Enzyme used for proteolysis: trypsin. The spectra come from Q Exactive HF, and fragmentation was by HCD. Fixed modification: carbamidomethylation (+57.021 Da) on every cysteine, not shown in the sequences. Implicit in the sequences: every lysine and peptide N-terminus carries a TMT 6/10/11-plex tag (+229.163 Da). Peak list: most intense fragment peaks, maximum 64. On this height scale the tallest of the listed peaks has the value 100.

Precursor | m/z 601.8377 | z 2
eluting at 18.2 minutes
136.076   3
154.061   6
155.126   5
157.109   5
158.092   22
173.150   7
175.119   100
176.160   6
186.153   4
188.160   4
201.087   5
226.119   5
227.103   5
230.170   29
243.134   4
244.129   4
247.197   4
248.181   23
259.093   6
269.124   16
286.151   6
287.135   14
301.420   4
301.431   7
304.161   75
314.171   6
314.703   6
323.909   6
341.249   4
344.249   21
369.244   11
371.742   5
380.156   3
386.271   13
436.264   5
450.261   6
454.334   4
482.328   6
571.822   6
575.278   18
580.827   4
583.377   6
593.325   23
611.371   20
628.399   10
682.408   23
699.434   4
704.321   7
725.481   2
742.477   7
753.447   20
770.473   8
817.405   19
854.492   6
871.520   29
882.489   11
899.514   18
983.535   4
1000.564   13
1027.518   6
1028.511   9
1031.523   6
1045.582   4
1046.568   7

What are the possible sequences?
1) RLEAAEER | confident, 99%

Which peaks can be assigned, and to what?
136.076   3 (none)
154.061   6 (none)
155.126   5 (none)
157.109   5 (y1-H2O)
158.092   22 (y1-NH3)
173.150   7 (none)
175.119   100 (y1)
176.160   6 (none)
186.153   4 (none)
188.160   4 (none)
201.087   5 (internal-EA)
226.119   5 (none)
227.103   5 (none)
230.170   29 (intact tag)
243.134   4 (internal-LE)
244.129   4 (none)
247.197   4 (none)
248.181   23 (none)
259.093   6 (internal-EE)
269.124   16 (none)
286.151   6 (y2-H2O)
287.135   14 (y2-NH3)
301.420   4 (none)
301.431   7 (none)
304.161   75 (y2)
314.171   6 (internal-LEA)
314.703   6 (none)
323.909   6 (none)
341.249   4 (none)
344.249   21 (none)
369.244   11 (none)
371.742   5 (none)
380.156   3 (none)
386.271   13 (b1)
436.264   5 (none)
450.261   6 (b6^2)
454.334   4 (none)
482.328   6 (b2-NH3)
571.822   6 (none)
575.278   18 (y5)
580.827   4 (none)
583.377   6 (none)
593.325   23 (prec-NH3^2)
611.371   20 (b3-NH3)
628.399   10 (b3)
682.408   23 (b4-NH3)
699.434   4 (b4)
704.321   7 (y6)
725.481   2 (none)
742.477   7 (a5)
753.447   20 (b5-NH3)
770.473   8 (b5)
817.405   19 (y7)
854.492   6 (none)
871.520   29 (a6)
882.489   11 (b6-NH3)
899.514   18 (b6)
983.535   4 (none)
1000.564   13 (none)
1027.518   6 (none)
1028.511   9 (none)
1031.523   6 (none)
1045.582   4 (none)
1046.568   7 (none)

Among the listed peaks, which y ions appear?
y1, y2, y5, y6 and y7.

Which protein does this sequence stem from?
Stathmin-3 (Stmn3, O70166), residues 88 to 95.